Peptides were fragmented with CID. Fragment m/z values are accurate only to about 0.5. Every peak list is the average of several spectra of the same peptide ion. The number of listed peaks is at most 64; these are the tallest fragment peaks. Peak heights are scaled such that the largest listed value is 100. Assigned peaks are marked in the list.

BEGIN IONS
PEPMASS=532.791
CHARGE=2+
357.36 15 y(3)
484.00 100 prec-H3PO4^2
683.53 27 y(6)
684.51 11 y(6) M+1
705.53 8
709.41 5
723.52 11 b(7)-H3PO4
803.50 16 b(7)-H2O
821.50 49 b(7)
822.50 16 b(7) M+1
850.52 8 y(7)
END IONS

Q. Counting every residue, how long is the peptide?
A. 9 amino acid residues.

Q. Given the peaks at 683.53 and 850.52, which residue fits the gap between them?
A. Taking the difference yields 166.99, in agreement with serine (S) with phosphorylation, residue mass 167.00.

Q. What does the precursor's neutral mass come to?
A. 1063.567 Da, the result of (m/z minus 1.00728) times 2.

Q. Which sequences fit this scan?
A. ITS[+79.9663]PTKIPK (prob. 90%); or IT[+79.9663]SPTKIPK (prob. 5%)
Same sequence; the site is what is uncertain.

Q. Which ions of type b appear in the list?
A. b7.

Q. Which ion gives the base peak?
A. The identity of the m/z 484.00 peak is prec-H3PO4^2: the whole peptide after loss of phosphoric acid.

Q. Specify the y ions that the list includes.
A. y3, y6 and y7.